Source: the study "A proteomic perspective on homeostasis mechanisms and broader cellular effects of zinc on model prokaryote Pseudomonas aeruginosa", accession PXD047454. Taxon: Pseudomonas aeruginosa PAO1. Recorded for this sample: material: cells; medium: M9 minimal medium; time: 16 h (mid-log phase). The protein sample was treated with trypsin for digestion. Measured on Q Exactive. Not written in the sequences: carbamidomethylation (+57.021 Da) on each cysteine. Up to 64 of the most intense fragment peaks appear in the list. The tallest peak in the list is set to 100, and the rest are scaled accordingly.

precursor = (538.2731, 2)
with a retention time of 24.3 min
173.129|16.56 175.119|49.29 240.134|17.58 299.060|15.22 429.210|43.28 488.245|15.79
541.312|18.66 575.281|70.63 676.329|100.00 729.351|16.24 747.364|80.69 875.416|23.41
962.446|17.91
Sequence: LSQATSSERP (99%)
PTMs: none
Elemental formula: C43H74N14O18
Theoretical neutral mass: 1074.5306 Da
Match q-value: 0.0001
Source protein: cyclic-guanylate-specific phosphodiesterase (bifA, Q9HW35)
Protein positions: 678-687
Protein's organism: Pseudomonas aeruginosa
Precursor neutral mass: 1074.532 Da
Order taken from the database: S7-P10
Annotation: 676.329 -> y6 | 747.364 -> y7 | 575.281 -> y5 | 429.210 -> y8-H2O 2+ | 875.416 -> y8 | 962.446 -> y9 | 173.129 -> a2 | 729.351 -> y7-H2O | 488.245 -> y4